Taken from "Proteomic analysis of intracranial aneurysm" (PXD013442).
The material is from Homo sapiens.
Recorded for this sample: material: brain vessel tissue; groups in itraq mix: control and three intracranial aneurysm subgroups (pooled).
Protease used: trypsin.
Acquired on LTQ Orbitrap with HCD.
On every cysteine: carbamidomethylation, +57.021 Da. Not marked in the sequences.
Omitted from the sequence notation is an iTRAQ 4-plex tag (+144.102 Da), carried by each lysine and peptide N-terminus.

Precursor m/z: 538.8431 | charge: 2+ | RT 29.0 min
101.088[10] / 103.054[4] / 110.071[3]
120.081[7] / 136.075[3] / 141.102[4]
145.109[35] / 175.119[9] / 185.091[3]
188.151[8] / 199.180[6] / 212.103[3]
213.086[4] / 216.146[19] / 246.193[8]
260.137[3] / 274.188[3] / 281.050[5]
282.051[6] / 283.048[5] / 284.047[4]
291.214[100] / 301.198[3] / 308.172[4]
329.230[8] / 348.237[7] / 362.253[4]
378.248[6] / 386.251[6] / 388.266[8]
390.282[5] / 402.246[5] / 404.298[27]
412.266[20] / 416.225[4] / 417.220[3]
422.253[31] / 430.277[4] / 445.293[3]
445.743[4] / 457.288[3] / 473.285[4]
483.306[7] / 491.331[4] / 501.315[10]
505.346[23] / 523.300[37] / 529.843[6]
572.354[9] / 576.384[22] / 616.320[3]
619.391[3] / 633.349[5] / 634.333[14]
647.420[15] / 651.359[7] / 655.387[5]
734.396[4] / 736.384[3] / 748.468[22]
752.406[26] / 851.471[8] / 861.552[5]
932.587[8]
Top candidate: AITAATLK
ID confidence: probable
Runners-up: none
Modified residues: only the fixed ones | Monoisotopic mass: 1075.6845 Da | Precursor error: -11.9 ppm | Intensity explained: 53% | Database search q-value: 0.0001 | Source protein: Spectrin beta chain, erythrocytic (SPTB, P11277) | Protein positions: 586-593 | Residues whose order the peaks leave open: none
Peak annotations:
y1	291.214
y2	404.298
y3	505.346
y4	576.384
y5	647.420
y6	748.468
y7	861.552
b1	216.146
b2	329.230
b3	430.277
b4	501.315
b5	572.354
y1-NH3	274.188
b3-H2O	412.266
b4-H2O	483.306
b6-H2O	655.387
a1	188.151
prec-H2O++	529.843
cleaved tag	145.109